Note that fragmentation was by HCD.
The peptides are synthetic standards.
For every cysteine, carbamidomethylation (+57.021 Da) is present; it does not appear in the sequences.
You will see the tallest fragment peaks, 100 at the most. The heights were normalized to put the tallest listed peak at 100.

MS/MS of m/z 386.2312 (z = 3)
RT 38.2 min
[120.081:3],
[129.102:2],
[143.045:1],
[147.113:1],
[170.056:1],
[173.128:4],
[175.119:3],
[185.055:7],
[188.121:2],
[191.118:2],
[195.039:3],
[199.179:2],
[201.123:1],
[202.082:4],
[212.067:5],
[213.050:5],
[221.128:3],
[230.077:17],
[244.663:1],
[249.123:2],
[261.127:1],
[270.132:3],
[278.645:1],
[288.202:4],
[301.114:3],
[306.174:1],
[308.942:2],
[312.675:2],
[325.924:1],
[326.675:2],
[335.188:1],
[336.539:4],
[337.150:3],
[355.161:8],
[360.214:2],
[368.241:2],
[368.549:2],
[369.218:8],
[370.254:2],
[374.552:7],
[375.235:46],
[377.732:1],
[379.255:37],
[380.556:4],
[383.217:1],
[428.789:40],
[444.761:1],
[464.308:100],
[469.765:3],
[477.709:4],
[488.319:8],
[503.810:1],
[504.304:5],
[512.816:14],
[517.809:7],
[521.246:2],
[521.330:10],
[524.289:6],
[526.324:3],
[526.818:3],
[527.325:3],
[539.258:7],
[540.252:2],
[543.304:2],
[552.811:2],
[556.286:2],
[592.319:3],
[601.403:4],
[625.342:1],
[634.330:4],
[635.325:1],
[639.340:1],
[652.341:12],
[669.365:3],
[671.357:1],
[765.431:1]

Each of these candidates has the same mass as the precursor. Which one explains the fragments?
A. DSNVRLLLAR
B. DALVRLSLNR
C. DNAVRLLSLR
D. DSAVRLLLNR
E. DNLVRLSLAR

C, namely DNAVRLLSLR.

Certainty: high, 99%
Labelled peaks:
y8^2+: 464.308
y3: 375.235
y7^2+: 428.789
y6^2+: 379.255
b2: 230.077
y9-NH3^2+: 512.816
b6-NH3: 652.341
y9^2+: 521.330
y4: 488.319
b5-NH3: 539.258
b2-NH3: 213.050
b2-H2O: 212.067
parent-NH3^3+: 380.556
a2: 202.082
internal-LS-CO: 173.128
y2: 288.202
y5: 601.403
b3: 301.114
y1: 175.119
b6: 669.365
b5-NH3^2+: 270.132
b5: 556.286
y3^2+: 188.121
b6-NH3^2+: 326.675
y6-H2O^2+: 370.254
b5^2+: 278.645
y4^2+: 244.663
b7-NH3^2+: 383.217
b6^2+: 335.188
internal-LS: 201.123
b7-NH3: 765.431